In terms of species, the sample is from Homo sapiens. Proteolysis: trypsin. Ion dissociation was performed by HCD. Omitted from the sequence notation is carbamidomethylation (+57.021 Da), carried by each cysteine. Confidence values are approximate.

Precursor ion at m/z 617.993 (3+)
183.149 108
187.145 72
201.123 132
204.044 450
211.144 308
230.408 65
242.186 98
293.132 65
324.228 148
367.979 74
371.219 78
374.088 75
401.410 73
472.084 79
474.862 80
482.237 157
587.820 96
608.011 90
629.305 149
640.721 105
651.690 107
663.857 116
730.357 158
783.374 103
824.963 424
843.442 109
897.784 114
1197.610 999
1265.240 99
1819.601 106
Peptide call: [Carbamyl]-CPLLKPWALTFSYGR
Certainty: 90%
Also possible: none close
Modified residues: carbamylation on the N-terminus
Calculated mass: 1850.9502 Da
Intensity explained: 64%
Source protein: Fructose-bisphosphate aldolase A (ALDOA, P04075)
Protein positions: 290-304
Protein's organism: Homo sapiens
Precursor neutral mass: 1850.957 Da
Assignments: 183.149 (internal PL-CO), 204.044 (b1), 211.144 (internal PL), 242.186 (internal LK), 324.228 (internal PLL), 482.237 (y4), 629.305 (y5), 730.357 (y6), 824.963 (y14++), 843.442 (y7), 1197.610 (y10)